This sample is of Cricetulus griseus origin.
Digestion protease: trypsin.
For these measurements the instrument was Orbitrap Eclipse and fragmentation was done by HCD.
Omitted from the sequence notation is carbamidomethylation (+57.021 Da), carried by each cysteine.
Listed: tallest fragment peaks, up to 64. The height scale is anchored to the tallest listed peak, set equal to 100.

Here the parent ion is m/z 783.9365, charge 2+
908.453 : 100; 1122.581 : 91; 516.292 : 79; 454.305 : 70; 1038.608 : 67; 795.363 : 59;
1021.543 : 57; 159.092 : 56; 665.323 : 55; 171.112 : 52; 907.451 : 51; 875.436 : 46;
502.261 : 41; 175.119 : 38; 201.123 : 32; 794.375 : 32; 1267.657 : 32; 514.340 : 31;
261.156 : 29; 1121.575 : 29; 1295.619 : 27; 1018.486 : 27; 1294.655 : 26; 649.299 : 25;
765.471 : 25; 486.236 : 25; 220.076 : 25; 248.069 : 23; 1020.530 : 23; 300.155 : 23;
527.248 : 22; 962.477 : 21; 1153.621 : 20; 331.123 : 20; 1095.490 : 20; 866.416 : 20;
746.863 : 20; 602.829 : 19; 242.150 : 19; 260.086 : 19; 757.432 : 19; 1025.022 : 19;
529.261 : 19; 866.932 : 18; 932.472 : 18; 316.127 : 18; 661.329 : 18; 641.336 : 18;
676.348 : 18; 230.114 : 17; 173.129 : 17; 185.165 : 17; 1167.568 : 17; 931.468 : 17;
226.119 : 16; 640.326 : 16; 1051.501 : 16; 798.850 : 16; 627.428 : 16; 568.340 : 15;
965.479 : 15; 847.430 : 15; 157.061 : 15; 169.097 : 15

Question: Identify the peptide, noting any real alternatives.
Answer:
* VTVNDPALQIPPFR	99%

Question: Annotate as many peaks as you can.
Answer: 173.13: a2 | 175.12: y1 | 201.12: b2 | 516.29: y4 | 529.26: b5 | 757.43: y6 | 1038.61: y9